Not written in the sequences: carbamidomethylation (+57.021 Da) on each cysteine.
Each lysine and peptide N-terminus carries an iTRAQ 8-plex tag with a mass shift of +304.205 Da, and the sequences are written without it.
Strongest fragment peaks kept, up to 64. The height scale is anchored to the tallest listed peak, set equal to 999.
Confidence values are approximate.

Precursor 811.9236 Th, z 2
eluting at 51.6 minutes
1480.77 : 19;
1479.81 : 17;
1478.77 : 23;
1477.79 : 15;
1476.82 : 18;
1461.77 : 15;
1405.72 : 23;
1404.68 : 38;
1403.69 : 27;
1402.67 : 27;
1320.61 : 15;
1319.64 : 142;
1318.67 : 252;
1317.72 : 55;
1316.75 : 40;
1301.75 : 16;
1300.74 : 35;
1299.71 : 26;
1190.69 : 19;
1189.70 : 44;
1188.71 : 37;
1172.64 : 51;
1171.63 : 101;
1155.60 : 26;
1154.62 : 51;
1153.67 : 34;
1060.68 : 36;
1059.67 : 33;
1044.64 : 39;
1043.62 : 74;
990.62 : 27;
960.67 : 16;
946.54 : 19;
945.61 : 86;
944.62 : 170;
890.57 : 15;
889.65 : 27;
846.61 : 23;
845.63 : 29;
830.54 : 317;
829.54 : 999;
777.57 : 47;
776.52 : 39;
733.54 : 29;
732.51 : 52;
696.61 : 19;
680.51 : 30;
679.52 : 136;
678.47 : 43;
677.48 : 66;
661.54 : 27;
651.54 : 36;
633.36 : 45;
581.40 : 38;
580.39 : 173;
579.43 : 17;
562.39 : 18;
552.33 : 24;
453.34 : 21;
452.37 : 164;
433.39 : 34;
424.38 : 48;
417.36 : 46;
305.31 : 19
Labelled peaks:
| m/z | ion |
|---|---|
| 417.36 | y4 |
| 424.38 | a1 |
| 452.37 | b1 |
| 453.34 | b1 13C |
| 562.39 | b2-H2O |
| 580.39 | b2 |
| 581.40 | b2 13C |
| 633.36 | y6 |
| 651.54 | a3 |
| 661.54 | b3-H2O |
| 679.52 | b3 |
| 680.51 | b3 13C |
| 732.51 | y7 |
| 733.54 | y7 13C |
| 776.52 | b4-H2O |
| 777.57 | b4-NH3 |
| 829.54 | y8 |
| 830.54 | y8 13C |
| 944.62 | y9 |
| 945.61 | y9 13C |
| 990.62 | b6 |
| 1043.62 | y10 |
| 1044.64 | y10 13C |
| 1059.67 | b7-H2O |
| 1060.68 | b7-NH3 |
| 1153.67 | y11-H2O |
| 1154.62 | y11-NH3 |
| 1155.60 | y11-NH3 13C |
| 1171.63 | y11 |
| 1172.64 | y11 13C |
| 1188.71 | b8-H2O |
| 1189.70 | b8-NH3 |
| 1190.69 | b8-NH3 13C |
Best hit: FQVDPVSENAGR
Estimated probability: 0.99
Elemental formula: C63[13C]7H111N20[15N]O23
Calculated monoisotopic mass: 1621.8367 Da
Intensity explained: 73%
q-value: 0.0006
Neutral mass: 1621.833 Da

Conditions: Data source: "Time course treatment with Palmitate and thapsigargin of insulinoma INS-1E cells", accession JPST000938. The sample derives from Rattus rattus. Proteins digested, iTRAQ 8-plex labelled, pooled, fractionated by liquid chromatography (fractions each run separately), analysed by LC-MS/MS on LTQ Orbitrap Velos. Digested with trypsin. MS instrument: LTQ Orbitrap Velos | fragmentation: CID. The fragment scans are low resolution (about ±0.5 m/z).